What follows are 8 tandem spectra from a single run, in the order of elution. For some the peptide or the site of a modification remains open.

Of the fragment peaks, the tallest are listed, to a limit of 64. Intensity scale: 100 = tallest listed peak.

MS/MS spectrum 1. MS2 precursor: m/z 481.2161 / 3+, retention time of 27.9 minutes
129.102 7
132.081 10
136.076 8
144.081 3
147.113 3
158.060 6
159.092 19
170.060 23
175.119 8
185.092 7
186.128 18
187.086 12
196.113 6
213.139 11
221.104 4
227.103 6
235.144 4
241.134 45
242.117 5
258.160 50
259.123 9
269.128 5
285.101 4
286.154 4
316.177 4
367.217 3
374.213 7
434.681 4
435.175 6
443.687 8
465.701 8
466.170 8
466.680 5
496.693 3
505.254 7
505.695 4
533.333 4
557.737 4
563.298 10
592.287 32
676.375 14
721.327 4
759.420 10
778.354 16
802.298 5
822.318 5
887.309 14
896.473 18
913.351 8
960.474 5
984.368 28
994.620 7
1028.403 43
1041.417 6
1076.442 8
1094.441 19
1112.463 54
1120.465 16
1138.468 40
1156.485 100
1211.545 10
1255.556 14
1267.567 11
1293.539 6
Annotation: -
ID: unassigned
Measured neutral mass: 1440.626 Da

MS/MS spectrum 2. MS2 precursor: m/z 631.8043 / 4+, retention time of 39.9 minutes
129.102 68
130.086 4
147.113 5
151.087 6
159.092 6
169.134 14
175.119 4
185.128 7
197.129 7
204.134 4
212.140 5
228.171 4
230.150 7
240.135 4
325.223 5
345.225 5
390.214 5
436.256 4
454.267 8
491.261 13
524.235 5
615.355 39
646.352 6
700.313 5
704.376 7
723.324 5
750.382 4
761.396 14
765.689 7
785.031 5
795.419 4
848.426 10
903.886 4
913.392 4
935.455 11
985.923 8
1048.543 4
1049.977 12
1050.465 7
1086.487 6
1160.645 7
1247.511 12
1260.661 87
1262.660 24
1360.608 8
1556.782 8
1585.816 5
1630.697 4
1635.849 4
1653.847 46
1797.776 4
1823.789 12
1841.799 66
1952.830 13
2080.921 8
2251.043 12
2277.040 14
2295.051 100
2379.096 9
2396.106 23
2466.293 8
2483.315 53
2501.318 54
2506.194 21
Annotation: 147.11 = y1+; 390.21 = y3+; 491.26 = y4+; 704.38 = y7+; 761.40 = y8+; 848.43 = y9+; 935.46 = y10+; 1048.54 = y11+; 1630.70 = y16+; 1841.80 = y18+; 985.92 = y19++; 1049.98 = y20++; 700.31 = y20+++; 2295.05 = y22+; 765.69 = y22+++; 2396.11 = y23+; 230.15 = b2+; 129.10 = y1-H2O+; 130.09 = y1-NH3+; 1823.79 = y18-H2O+; 1952.83 = y19-H2O+; 2080.92 = y20-H2O+; 2277.04 = y22-H2O+; 2379.10 = y23-NH3+; 212.14 = b2-H2O+; 169.13 = int. PV-CO; 197.13 = int. PV; 228.17 = int. VK; 325.22 = int. PVK; 454.27 = int. PVKE; 159.09 = imm. W
ID: KTPVKEPNSENVDISSGGGVTGWK with a calcium ion in place of two protons (+37.947 Da) (unlocalised)
Confidence: 90%
Measured neutral mass: 2523.188 Da

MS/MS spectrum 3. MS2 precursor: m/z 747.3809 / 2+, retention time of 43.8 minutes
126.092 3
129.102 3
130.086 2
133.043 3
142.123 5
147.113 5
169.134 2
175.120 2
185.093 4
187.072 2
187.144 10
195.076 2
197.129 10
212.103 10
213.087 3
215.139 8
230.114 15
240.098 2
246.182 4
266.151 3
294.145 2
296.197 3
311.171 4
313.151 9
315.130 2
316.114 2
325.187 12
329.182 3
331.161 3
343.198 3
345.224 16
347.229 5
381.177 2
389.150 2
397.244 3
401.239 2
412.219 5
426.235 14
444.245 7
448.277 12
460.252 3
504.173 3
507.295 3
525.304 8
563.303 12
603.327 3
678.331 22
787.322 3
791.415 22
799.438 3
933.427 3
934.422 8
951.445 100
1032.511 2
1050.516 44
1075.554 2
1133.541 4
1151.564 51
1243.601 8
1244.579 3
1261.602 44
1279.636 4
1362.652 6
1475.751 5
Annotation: 147.11 = y1+; 246.18 = y2+; 347.23 = y3+; 448.28 = y4+; 563.30 = y5+; 678.33 = y6+; 791.42 = y7+; 951.45 = y8+; 1050.52 = y9+; 1151.56 = y10+; 215.14 = b2+; 343.20 = b3+; 444.25 = b4+; 129.10 = y1-H2O+; 130.09 = y1-NH3+; 933.43 = y8-H2O+; 934.42 = y8-NH3+; 1032.51 = y9-H2O+; 1261.60 = y11-H2O+; 1362.65 = y12-H2O+; 197.13 = b2-H2O+; 325.19 = b3-H2O+; 426.24 = b4-H2O+; 525.30 = b5-H2O+; 187.14 = a2+; 212.10 = int. TQ-H2O; 230.11 = int. TQ; 311.17 = int. QTV-H2O; 313.15 = int. TQT-H2O; 329.18 = int. QTV; 331.16 = int. TQT; 389.15 = int. C(+57.02)LD; 504.17 = int. C(+57.02)LDD; 133.04 = imm. C(cam)
ID: LTQTVC(+57.02)LDDTTVK
Confidence: 99%
Error: +2.0 ppm | Measured neutral mass: 1492.747 Da | Cleavage: one end was not made by the enzyme | Residues the ladder does not order: L1-T2

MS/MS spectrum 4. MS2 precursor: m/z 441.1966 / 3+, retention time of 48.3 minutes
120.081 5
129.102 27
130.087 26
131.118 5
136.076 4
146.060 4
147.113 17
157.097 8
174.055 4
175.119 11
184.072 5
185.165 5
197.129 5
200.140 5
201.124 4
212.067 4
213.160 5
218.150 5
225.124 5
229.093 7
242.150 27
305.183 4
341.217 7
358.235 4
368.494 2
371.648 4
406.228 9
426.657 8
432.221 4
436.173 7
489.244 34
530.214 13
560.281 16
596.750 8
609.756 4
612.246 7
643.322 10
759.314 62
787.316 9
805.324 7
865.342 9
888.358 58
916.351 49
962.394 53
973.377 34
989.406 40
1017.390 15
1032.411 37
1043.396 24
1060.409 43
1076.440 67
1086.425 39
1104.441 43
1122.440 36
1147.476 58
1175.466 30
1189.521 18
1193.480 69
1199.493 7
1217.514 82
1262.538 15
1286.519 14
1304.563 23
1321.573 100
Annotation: 147.11 = y1+; 218.15 = y2+; 305.18 = y3+; 406.23 = y4+; 229.09 = b2+; 916.35 = b7+; 1017.39 = b8+; 1104.44 = b9+; 1175.47 = b10+; 129.10 = y1-H2O+; 130.09 = y1-NH3+; 200.14 = y2-H2O+; 201.12 = y2-NH3+; 865.34 = y7-H2O+; 962.39 = y8-H2O+; 1189.52 = y10-H2O+; 212.07 = b2-NH3+; 1086.43 = b9-H2O+; 888.36 = a7+; 989.41 = a8+; 1076.44 = a9+; 1147.48 = a10+; 1321.57 = precursor+; 120.08 = imm. F; 136.08 = imm. Y
ID: NNIPYFETSAK, carrying a calcium ion in place of two protons (+37.947 Da) at an undetermined site
Confidence: 90%
Taxon: Homo sapiens | Measured neutral mass: 1320.568 Da

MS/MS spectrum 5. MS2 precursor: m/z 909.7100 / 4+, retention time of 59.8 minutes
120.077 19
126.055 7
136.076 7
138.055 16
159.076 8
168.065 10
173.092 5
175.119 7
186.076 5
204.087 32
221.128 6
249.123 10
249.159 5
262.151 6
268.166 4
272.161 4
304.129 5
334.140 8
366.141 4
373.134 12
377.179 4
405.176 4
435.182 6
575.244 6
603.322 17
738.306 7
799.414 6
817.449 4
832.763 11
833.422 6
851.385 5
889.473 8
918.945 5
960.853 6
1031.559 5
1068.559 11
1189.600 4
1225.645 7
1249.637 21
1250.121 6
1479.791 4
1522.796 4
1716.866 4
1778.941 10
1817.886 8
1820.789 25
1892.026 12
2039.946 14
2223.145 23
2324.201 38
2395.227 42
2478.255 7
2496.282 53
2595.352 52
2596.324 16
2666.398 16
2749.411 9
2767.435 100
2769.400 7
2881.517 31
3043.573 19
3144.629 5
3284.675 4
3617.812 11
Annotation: 175.12 = y1+; 1031.56 = y9+; 1225.65 = y10+; 1522.80 = y13+; 1068.56 = y18++; 2223.15 = y19+; 2324.20 = y20+; 2395.23 = y21+; 2496.28 = y22+; 832.76 = y22+++; 2595.35 = y23+; 2666.40 = y24+; 889.47 = y24+++; 2767.44 = y25+; 960.85 = y26+++; 3043.57 = y27+; 3144.63 = y28+; 334.14 = b3+; 435.18 = b4+; 1189.60 = y21-NH3++; 2478.26 = y22-H2O+; 2749.41 = y25-H2O+; 3284.68 = y30-H2O+; 1716.87 = y31-NH3++; 575.24 = b6-H2O+; 738.31 = b7-H2O+; 851.39 = b8-H2O+; 159.08 = a2+; 173.09 = int. TA; 221.13 = int. FT-CO; 249.12 = int. FT; 272.16 = int. TAV; 136.08 = imm. Y
ID: GEFTGTYITAVTATSNEIKESPLH(+57.02)GTQNTINKR
Confidence: 60%
Other contenders: GEFTGTYITAVTATSNEIKESPLHGTQNTINK(+57.02)R - 15%; something unlisted - 25%
Measured neutral mass: 3634.811 Da

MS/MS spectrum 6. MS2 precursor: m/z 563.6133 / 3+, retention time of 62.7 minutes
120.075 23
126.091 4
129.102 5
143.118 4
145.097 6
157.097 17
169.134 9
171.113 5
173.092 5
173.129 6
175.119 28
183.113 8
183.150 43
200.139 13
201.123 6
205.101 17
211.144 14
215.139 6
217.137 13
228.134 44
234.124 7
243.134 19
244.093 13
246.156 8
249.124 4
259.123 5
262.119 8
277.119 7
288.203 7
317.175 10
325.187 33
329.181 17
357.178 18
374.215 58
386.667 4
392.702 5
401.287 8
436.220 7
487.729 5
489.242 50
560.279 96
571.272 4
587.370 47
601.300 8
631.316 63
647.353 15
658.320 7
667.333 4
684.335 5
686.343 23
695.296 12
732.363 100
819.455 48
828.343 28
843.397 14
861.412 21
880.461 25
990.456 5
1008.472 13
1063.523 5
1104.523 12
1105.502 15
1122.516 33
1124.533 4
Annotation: 175.12 = y1+; 246.16 = y2+; 374.22 = y3+; 489.24 = y4+; 560.28 = y5+; 631.32 = y6+; 732.36 = y7+; 861.41 = y8+; 1008.47 = y9+; 1122.52 = y10+; 228.13 = b3+; 357.18 = b4+; 843.40 = y8-H2O+; 990.46 = y9-H2O+; 658.32 = y12-NH3++; 436.22 = b5-H2O+; 200.14 = a3+; 329.18 = a4+; 143.12 = int. GL-CO; 145.10 = int. TA-CO; 171.11 = int. GL; 173.09 = int. TA; 183.15 = int. PI-CO; 211.14 = int. PI; 215.14 = int. LE-CO; 234.12 = int. NF-CO; 243.13 = int. LE; 244.09 = int. DQ; 249.12 = int. FQ(+0.98)-CO; 262.12 = int. NF; 277.12 = int. FQ(+0.98); 325.19 = int. PIN; 601.30 = int. PINFQ(+0.98)
ID: GGLEPINFQ(+0.98)TAADQAR
Confidence: 95%
Error: +0.9 ppm | Taxon: Gallus gallus | Measured neutral mass: 1687.818 Da | Residues the ladder does not order: G1-L3, P5-I6

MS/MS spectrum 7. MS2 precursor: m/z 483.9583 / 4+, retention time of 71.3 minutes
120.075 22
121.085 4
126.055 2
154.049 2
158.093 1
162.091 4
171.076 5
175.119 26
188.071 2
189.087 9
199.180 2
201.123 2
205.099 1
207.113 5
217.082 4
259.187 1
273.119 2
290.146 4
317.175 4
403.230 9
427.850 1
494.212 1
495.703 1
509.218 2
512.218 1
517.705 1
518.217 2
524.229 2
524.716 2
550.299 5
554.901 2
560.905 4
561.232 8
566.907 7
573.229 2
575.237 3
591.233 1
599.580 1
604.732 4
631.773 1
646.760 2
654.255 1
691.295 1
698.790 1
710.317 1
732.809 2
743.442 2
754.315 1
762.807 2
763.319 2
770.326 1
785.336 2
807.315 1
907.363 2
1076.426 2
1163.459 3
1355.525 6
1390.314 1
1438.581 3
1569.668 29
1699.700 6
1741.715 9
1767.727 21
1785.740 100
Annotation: -
ID: unknown
Measured neutral mass: 1931.804 Da

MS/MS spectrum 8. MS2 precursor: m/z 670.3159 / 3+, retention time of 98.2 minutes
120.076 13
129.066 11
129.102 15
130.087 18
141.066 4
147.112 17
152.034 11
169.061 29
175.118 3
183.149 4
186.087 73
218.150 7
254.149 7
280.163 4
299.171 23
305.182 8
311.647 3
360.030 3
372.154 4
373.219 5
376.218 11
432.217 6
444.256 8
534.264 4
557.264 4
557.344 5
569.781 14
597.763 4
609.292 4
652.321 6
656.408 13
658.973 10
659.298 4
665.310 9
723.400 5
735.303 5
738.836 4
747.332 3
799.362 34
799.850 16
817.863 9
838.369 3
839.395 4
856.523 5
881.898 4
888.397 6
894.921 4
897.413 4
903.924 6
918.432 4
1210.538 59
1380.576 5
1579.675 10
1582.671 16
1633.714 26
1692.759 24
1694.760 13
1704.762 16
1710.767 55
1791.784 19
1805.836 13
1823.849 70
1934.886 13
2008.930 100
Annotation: 147.11 = y1+; 218.15 = y2+; 305.18 = y3+; 376.22 = y4+; 1710.77 = y15+; 1823.85 = y16+; 186.09 = b2+; 299.17 = b3+; 1210.54 = b11+; 1633.71 = b14+; 1704.76 = b15+; 1791.78 = b16+; 129.10 = y1-H2O+; 130.09 = y1-NH3+; 1579.68 = y14-H2O+; 1692.76 = y15-H2O+; 1805.84 = y16-H2O+; 903.92 = y16-NH3++; 1934.89 = y17-NH3+; 169.06 = b2-NH3+; 2008.93 = precursor+
ID: GQLLAEQLGFDFFEASAK with a calcium ion in place of two protons (+37.947 Da); the site is not settled
Confidence: 40%
Other contenders: something unlisted - 60%
Measured neutral mass: 2007.926 Da

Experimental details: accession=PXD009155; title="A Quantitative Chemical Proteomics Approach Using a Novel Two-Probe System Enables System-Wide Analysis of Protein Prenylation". The study covers Homo sapiens and Mus musculus. The study develops two clickable isoprenoid analogues (YnF and YnGG) to enrich and quantify prenylated proteins in living cells by chemical proteomics. Designs include probe labelling with click chemistry and pull-down, inhibitor treatments such as the farnesyl transferase inhibitor Tipifarnib at several doses, and a Rep-1 knockout disease model for Choroideremia. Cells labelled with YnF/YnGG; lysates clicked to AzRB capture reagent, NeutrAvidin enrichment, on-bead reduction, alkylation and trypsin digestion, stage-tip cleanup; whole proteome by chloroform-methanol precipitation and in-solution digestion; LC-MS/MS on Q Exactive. Protein cleavage by trypsin. Spectrometer: Q Exactive.